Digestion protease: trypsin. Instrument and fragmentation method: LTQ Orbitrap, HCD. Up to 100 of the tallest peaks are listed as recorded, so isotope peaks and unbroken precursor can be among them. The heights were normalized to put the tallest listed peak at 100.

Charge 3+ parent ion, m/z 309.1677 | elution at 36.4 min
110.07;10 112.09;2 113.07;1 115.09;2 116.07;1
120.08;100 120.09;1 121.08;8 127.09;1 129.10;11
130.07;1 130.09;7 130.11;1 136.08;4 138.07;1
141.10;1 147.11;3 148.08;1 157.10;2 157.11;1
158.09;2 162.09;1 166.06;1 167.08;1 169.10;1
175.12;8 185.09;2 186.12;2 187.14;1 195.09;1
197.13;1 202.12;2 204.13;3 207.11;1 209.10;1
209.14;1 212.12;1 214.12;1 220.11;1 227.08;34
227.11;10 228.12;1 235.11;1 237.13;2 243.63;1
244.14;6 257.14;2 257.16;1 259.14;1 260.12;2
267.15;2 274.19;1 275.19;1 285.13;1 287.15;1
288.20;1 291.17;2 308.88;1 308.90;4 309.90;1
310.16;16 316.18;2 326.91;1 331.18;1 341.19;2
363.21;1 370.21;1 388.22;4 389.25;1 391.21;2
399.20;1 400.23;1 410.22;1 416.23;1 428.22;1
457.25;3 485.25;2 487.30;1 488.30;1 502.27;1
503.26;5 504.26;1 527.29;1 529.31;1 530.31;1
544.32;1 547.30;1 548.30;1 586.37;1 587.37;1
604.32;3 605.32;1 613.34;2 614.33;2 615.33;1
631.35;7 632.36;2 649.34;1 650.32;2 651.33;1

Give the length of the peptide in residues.
8 amino acid residues.

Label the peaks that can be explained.
y1 at 147.11; y2 at 204.13; y3 at 291.17; y4 at 388.22; y5 at 544.32; y6 at 631.35; y6 2+ at 316.18; y1-H2O at 129.10; y1-NH3 at 130.09; y2-H2O at 186.12; y4-H2O at 370.21; y5-NH3 at 527.29; y6-H2O at 613.34; y6-NH3 at 614.33; a2 at 267.15; PS-CO internal at 157.10; PS-H2O internal at 167.08; PS internal at 185.09; FS-CO internal at 207.11; FS internal at 235.11; SR internal at 244.14; SRP internal at 341.19; FSR internal at 391.21; SRPS internal at 428.22; imm R-NH3 at 112.09; imm F at 120.08; imm F isotope at 121.08; y1-H2O isotope at 130.11; y6-NH3 isotope at 615.33; y6 isotope at 632.36

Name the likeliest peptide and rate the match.
FFSRPSGK
Match confidence: confident, 99%
Close rivals: none in contention

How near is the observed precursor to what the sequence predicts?
The error is -0.5 ppm relative to the theoretical m/z of 309.1679.

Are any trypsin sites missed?
None present.

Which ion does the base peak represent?
What appears at m/z 120.08 is imm F, namely the immonium ion of phenylalanine.

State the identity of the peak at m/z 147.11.
Ion: y1. m/z: 147.11. Corresponds to the last residue (K), charge 1+.